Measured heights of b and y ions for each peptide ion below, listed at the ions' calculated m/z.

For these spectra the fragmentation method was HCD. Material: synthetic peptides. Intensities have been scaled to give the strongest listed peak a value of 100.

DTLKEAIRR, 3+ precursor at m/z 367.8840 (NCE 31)
175.119|15% y1
217.082|8% b2
258.174|12% y4²⁺
322.696|23% y5²⁺
386.743|98% y6²⁺
443.285|100% y7²⁺
493.809|12% y8²⁺
515.341|4% y4
644.384|4% y5

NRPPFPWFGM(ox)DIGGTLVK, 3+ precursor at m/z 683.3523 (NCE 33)
147.113|10% y1
233.132|4% b4²⁺
246.181|9% y2
271.151|24% b2
306.666|3% b5²⁺
355.193|15% b6²⁺
359.265|4% y3
368.204|6% b3
448.232|16% b7²⁺
460.313|3% y4
475.255|3% y9²⁺
517.334|7% y5
521.767|8% b8²⁺
550.277|6% b9²⁺
574.356|40% y6
577.300|4% y11²⁺
612.325|100% b5
687.440|19% y7
709.378|2% b6
718.866|8% y13²⁺
802.467|25% y8
889.453|3% y16²⁺
895.457|42% b7
949.502|7% y9
1006.524|35% y10
1042.526|10% b8
1099.547|6% b9
1153.592|17% y11
1339.672|3% y12

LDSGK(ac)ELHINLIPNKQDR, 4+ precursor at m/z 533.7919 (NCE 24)
175.119|2% y1
229.118|17% b2
316.150|2% b3
379.201|11% y6²⁺
487.616|3% y12³⁺
530.630|1% y13³⁺
575.299|4% b10²⁺
587.332|4% y14³⁺
606.339|14% y15³⁺
631.841|3% b11²⁺
635.350|100% y16³⁺
673.692|60% y17³⁺
730.920|3% y12²⁺
757.395|19% y6
795.442|5% y13²⁺
1035.547|1% b9
1149.590|2% b10
1262.674|1% b11

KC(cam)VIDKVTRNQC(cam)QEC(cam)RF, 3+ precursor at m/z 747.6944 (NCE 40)
166.086|13% y1
289.133|25% b2
322.187|10% y2
388.201|12% b3
482.218|31% y3
611.261|8% y4
616.312|8% b5
649.280|4% y9²⁺
699.804|10% y10²⁺
739.319|10% y5
749.338|13% y11²⁺
813.385|100% y12²⁺
870.899|37% y13²⁺
899.350|12% y6
927.441|40% y14²⁺
976.975|44% y15²⁺
1027.408|12% y7
1056.990|42% y16²⁺
1141.451|15% y8

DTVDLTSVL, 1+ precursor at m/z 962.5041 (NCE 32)
217.082|41% b2
316.150|26% b3
431.177|100% b4
544.261|47% b5
645.309|21% b6

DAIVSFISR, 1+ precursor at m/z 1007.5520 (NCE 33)
175.119|28% y1
187.071|4% b2
262.151|7% y2
300.155|35% b3
375.235|5% y3
399.224|17% b4
486.256|13% b5
522.303|6% y4
609.336|6% y5
633.324|8% b6
708.404|4% y6
746.408|4% b7
821.488|3% y7
892.525|100% y8

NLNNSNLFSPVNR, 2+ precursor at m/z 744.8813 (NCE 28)
175.119|8% y1
228.134|45% b2
289.162|15% y2
342.177|14% b3
388.230|3% y3
456.220|9% b4
485.283|94% y4
543.252|16% b5
572.315|100% y5
574.296|1% y10²⁺
631.318|5% y11²⁺
657.295|3% b6
687.860|2% y12²⁺
719.383|90% y6
770.379|9% b7
832.468|27% y7
917.448|3% b8
946.510|28% y8
1004.480|2% b9
1033.542|27% y9
1147.585|33% y10
1261.628|30% y11

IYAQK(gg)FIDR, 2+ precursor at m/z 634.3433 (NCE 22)
175.119|16% y1
277.155|44% b2
290.146|24% y2
348.192|15% b3
403.230|12% y3
460.751|11% y6²⁺
476.250|6% b4
496.270|79% y7²⁺
550.298|30% y4
577.801|62% y8²⁺
718.388|15% b5
792.436|31% y5
865.457|8% b6
920.495|32% y6
978.541|15% b7
991.532|100% y7
1093.568|12% b8
1154.595|10% y8

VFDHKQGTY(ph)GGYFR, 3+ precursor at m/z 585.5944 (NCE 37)
175.119|39% y1
247.144|10% b2
322.187|22% y2
362.171|5% b3
472.189|8% y7²⁺
485.251|15% y3
499.230|6% b4
542.272|28% y4
599.294|100% y5
627.325|6% b5
628.777|28% y10²⁺
697.306|50% y11²⁺
754.820|14% y12²⁺
828.354|13% y13²⁺
842.323|61% y6
943.371|21% y7
1000.392|100% y8
1256.546|25% y10

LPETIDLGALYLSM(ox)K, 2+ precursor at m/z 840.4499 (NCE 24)
147.113|3% y1
211.144|4% b2
294.148|4% y2
340.187|6% b3
381.180|11% y3
441.234|8% b4
494.264|7% y4
554.318|5% b5
657.328|5% y5
669.345|9% b6
770.412|4% y6
782.429|4% b7
783.908|26% y14²⁺
839.451|2% b8
841.449|100% y7
898.470|16% y8
910.488|3% b9
1011.554|7% y9
1023.572|2% b10
1126.581|18% y10
1186.635|3% b11
1239.665|8% y11
1340.713|5% y12
1469.756|5% y13

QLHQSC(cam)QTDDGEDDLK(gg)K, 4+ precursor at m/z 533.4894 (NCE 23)
147.113|18% y1
242.150|4% b2
251.671|6% y3²⁺
254.137|3% b4²⁺
297.653|16% b5²⁺
309.184|9% y4²⁺
366.698|35% y5²⁺
377.669|22% b6²⁺
379.209|5% b3
383.507|2% y9³⁺
389.251|39% y2
417.190|9% y10³⁺
431.219|8% y6²⁺
441.698|34% b7²⁺
459.730|25% y7²⁺
459.876|5% y11³⁺
492.222|25% b8²⁺
502.335|34% y3
507.267|5% b4
513.219|5% y12³⁺
517.243|36% y8²⁺
542.230|3% y13³⁺
549.735|25% b9²⁺
574.757|66% y9²⁺
584.916|3% y14³⁺
594.299|11% b5
607.249|37% b10²⁺
617.362|39% y4
625.281|100% y10²⁺
630.603|9% y15³⁺
635.759|46% b11²⁺
662.282|8% b16³⁺
668.297|5% y16³⁺
689.310|20% y11²⁺
700.281|24% b12²⁺
732.389|85% y5
754.330|14% b6
757.794|9% b13²⁺
769.325|5% y12²⁺
815.308|19% b14²⁺
861.431|8% y6
882.389|9% b7
918.453|11% y7
1033.480|7% y8
1098.463|2% b9

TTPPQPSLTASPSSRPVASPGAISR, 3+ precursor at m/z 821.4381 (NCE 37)
175.119|9% y1
203.103|2% b2
262.151|1% y2
599.339|1% y12²⁺
600.346|4% y6
687.378|2% y7
691.381|7% y14²⁺
734.897|9% y15²⁺
754.889|1% b15²⁺
758.416|4% y8
770.416|13% y16²⁺
820.939|19% y17²⁺
877.481|7% y18²⁺
920.997|13% y19²⁺
954.537|20% y10
969.524|100% y20²⁺
1033.553|10% y21²⁺
1082.079|23% y22²⁺
1130.606|5% y23²⁺

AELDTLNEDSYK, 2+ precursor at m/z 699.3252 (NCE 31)
147.113|9% y1
201.087|100% b2
310.176|6% y2
314.171|10% b3
397.208|16% y3
429.198|6% b4
485.230|3% y8²⁺
512.235|17% y4
530.246|6% b5
599.285|2% y10²⁺
641.278|13% y5
755.321|46% y6
868.405|29% y7
969.452|37% y8
1084.479|50% y9
1197.563|29% y10